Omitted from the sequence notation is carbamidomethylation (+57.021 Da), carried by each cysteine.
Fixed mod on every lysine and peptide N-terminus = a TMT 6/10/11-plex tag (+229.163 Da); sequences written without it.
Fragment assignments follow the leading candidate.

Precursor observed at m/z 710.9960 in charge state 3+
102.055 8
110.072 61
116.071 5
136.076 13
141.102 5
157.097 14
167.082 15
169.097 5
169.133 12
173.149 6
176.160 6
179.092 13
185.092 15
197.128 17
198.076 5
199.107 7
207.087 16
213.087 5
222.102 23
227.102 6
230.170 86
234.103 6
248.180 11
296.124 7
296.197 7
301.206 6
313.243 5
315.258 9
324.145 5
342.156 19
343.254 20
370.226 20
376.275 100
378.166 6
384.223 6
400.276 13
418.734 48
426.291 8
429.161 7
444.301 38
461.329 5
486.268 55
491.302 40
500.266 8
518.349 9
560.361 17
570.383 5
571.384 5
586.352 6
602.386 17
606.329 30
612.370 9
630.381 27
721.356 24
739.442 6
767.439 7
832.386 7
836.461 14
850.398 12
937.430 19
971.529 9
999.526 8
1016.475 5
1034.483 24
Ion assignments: y1 = 376.275 | y2 = 491.302 | y3 = 606.329 | y4 = 721.356 | y5 = 850.398 | y6 = 937.430 | y7 = 1034.483 | b1 = 343.254 | b2 = 444.301 | b3 = 630.381 | b4 = 767.439 | b4^2 = 384.223 | y5-H2O = 832.386 | y7-H2O = 1016.475 | b2-H2O = 426.291 | b3-H2O = 612.370 | b5-H3PO4 = 836.461 | b5-H3PO4^2 = 418.734 | b6-H3PO4 = 999.526 | b6-H3PO4^2 = 500.266 | a1 = 315.258 | a3 = 602.386 | a4 = 739.442 | int. PS-CO = 157.097 | int. PS-H2O = 167.082 | int. PS = 185.092 | int. WH = 324.145 | int. PSED = 429.161 | immonium E = 102.055 | immonium H = 110.072 | immonium Y = 136.076 | whole tag = 230.170
What it could be:
1. LTWHS[+79.9663]YPSEDDDK, 99%
Chemical formula: C86[13C]8H138N19[15N]2O33P | Precursor error: -2.4 ppm | Explained intensity: 68% | Bond coverage: 11 of 12 | Stretches of unproven order: S5-Y6

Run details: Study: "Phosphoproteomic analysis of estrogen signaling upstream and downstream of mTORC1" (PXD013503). The sample was taken from Homo sapiens. Sample details: strain: MCF-7; material: cells; mixed conditions: estrogen; estrogen plus rapamycin. Recorded on Q Exactive.